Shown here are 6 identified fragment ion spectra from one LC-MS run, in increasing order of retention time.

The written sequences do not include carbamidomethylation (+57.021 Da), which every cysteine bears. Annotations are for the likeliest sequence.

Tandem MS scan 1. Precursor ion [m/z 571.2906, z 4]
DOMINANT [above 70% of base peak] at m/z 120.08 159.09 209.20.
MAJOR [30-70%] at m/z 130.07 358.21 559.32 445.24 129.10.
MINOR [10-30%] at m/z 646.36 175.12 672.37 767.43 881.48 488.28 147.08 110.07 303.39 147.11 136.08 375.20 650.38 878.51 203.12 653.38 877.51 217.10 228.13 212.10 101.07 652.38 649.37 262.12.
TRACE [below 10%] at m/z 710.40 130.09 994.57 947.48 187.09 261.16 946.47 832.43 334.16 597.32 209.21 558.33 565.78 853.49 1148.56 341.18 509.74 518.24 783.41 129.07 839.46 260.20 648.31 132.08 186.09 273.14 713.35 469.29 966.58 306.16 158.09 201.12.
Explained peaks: 147.11: y1, 261.16: y2, 358.21: y3, 445.24: y4, 558.33: y5, 672.37: y6, 262.12: b2, 518.24: b10²⁺, 1148.56: b11, 648.31: b12²⁺, 129.10: y1-H2O, 130.09: y1-NH3, 341.18: y3-NH3, 783.41: y7-NH3, 565.78: b11-H2O²⁺, 101.07: imm(Q), 110.07: imm(H), 120.08: imm(F), 159.09: imm(W)
Rank 1: FNGGGHINHTIFWQNLSPNK at M+1 - secure, 99%
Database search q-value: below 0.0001

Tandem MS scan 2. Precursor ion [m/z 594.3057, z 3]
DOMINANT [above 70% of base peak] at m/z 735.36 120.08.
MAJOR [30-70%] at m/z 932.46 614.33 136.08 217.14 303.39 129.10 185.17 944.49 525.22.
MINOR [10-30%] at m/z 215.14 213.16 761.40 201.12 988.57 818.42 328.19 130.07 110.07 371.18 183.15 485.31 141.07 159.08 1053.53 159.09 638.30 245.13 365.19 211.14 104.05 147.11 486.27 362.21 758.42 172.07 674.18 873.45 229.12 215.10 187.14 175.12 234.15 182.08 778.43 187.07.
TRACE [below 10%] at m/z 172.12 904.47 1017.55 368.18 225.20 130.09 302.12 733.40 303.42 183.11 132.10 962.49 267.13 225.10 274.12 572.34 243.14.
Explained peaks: 147.11: y1, 234.15: y2, 365.19: y3, 525.22: y4, 638.30: y5, 735.36: y6, 368.18: y6²⁺, 962.49: y8, 486.27: b4, 614.33: b6, 761.40: b7, 818.42: b8, 932.46: b9, 129.10: y1-H2O, 130.09: y1-NH3, 733.40: a7, 904.47: a9, 371.18: int PIC, 104.05: imm(M), 120.08: imm(F)
Rank 1: RLTDAGFGNLPICMSK at M+1 - secure, 99%
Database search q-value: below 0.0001

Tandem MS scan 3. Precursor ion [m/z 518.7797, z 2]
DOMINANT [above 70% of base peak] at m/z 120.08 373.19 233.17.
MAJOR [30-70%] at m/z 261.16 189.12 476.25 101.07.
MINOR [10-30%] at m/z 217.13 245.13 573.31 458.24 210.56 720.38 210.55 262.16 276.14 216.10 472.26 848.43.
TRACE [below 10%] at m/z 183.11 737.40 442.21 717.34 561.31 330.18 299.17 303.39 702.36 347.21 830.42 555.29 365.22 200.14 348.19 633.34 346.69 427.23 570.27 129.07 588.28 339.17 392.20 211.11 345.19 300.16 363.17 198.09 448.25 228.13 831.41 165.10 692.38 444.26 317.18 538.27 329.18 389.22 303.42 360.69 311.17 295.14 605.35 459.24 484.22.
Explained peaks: 189.12: y2, 317.18: y3, 561.31: y5, 261.16: b2, 348.19: b3, 476.25: b4, 573.31: b5, 720.38: b6, 848.43: b7, 299.17: y3-H2O, 300.16: y3-NH3, 330.18: b3-H2O, 458.24: b4-H2O, 555.29: b5-H2O, 702.36: b6-H2O, 830.42: b7-H2O, 831.41: b7-NH3, 233.17: a2, 448.25: a4, 692.38: a6, 198.09: int SQ-H2O, 200.14: int QV-CO, 216.10: int SQ, 217.13: int PF-CO, 228.13: int QV, 245.13: int PF, 276.14: int FQ, 311.17: int LSQ-H2O, 329.18: int LSQ, 373.19: int QPF, 472.26: int PFQV, 101.07: imm(Q), 120.08: imm(F)
Rank 1: FLSQPFQVA - secure, 99%
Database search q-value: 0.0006

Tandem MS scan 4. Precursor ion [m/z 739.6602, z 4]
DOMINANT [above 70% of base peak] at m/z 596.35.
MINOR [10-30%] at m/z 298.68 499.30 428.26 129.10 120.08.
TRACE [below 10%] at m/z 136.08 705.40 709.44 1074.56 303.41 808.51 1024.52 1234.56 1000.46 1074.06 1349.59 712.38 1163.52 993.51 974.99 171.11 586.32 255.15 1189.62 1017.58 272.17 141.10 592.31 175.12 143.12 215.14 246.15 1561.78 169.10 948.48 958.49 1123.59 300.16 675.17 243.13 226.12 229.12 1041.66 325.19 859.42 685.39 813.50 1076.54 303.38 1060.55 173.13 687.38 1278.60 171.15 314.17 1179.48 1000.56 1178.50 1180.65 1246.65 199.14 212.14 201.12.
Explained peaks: 175.12: y1, 272.17: y2, 428.26: y4, 499.30: y5, 596.35: y6, 298.68: y6²⁺, 709.44: y7, 808.51: y8, 592.31: b6, 705.40: b7, 948.48: b10, 1076.54: b11, 1189.62: b12, 1246.65: b13, 974.99: b20²⁺, 1024.52: b21²⁺, 1074.06: b22²⁺, 1123.59: b23²⁺, 255.15: y2-NH3, 300.16: b3-NH3, 687.38: b7-H2O, 141.10: int PA-CO, 143.12: int IG-CO, 169.10: int PA, 171.11: int IG, 171.15: int VV-CO, 173.13: int SL-CO, 199.14: int VV, 201.12: int SL, 226.12: int PAG, 314.17: int DVV, 325.19: int PAGV, 120.08: imm(F), 1074.56: b22²⁺+i
Rank 1: SKTAGFIGADQLGDSLKGSDVVVIPAGVPR at M+1 - secure, 99%
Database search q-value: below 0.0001

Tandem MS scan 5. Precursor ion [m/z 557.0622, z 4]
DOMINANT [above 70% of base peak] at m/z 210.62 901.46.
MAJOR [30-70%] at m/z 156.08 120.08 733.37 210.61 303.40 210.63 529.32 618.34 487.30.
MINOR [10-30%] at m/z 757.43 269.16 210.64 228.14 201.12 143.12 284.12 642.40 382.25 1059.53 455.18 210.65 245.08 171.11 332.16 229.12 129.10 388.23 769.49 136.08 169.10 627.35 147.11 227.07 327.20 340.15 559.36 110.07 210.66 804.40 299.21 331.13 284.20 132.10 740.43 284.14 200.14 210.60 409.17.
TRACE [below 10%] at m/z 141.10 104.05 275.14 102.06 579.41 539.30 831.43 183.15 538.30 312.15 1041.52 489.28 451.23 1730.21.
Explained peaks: 388.23: y3, 487.30: y4, 618.34: y5, 733.37: y6, 804.40: y7, 901.46: y8, 451.23: y8²⁺, 1059.53: y10, 171.11: b2, 284.20: b3, 627.35: b8, 740.43: b9, 1041.52: y10-H2O, 143.12: a2, 228.14: int GGI, 284.12: int PAD, 327.20: int GLVG, 104.05: imm(M)
Rank 1: VALAGASGLVGGIVGTPADMVNVR at M+1 - probable, 90%
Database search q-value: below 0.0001

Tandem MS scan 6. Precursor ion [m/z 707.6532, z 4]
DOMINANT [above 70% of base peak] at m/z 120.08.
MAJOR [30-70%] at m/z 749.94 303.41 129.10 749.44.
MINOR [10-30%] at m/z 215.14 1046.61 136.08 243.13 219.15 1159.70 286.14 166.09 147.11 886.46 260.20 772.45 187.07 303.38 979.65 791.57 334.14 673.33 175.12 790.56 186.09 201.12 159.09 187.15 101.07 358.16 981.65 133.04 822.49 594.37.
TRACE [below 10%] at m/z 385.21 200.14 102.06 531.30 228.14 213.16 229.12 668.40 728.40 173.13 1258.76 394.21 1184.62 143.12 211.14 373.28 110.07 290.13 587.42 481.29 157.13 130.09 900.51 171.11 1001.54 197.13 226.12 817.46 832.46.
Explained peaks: 147.11: y1, 260.20: y2, 373.28: y3, 187.15: y3²⁺, 587.42: y5, 817.46: y7, 1046.61: y9, 1159.70: y10, 1258.76: y11, 772.45: y14²⁺, 243.13: b2, 358.16: b3, 886.46: b8, 1184.62: b11, 129.10: y1-H2O, 130.09: y1-NH3, 215.14: a2, 286.14: int DLG, 385.21: int VGEV, 101.07: imm(Q), 102.06: imm(E)
Rank 1: LEDVKVSDLGQVGEVVITKDDTLLLK at M+1 - secure, 99%
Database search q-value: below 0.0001

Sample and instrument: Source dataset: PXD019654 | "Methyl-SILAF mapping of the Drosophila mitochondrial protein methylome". The origin of the sample is Drosophila melanogaster. Digested with trypsin. The data were collected using HCD fragmentation.